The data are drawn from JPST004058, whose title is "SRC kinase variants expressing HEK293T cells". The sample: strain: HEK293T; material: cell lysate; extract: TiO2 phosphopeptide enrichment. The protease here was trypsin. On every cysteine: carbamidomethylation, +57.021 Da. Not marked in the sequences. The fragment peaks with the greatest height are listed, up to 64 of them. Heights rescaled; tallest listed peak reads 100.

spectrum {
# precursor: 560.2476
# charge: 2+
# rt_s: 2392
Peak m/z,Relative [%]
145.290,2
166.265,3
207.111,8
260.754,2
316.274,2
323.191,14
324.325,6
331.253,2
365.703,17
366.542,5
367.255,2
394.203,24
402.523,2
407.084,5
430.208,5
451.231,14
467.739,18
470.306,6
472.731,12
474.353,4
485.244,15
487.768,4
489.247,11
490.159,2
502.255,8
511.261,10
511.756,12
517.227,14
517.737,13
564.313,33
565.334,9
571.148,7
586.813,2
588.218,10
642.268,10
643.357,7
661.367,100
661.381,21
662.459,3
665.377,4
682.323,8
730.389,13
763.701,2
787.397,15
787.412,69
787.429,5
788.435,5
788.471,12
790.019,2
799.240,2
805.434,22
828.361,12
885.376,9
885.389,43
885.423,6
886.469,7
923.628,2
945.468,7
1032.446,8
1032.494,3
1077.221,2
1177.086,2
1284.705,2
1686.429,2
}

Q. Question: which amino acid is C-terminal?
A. Arginine, R.

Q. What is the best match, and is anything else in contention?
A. SFGS(+79.97)PLEFR
Confidence in the match: high, 99%

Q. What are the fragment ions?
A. 207.111 (a2), 365.703 (y6-H3PO4++), 394.203 (y7-H3PO4++), 451.231 (y3), 467.739 (y8-H3PO4++), 511.261 (precursor-H3PO4++), 564.313 (y4), 643.357 (y5-H2O), 661.367 (y5), 730.389 (y6-H3PO4), 787.412 (y7-H3PO4), 828.361 (y6), 885.389 (y7), 1032.446 (y8)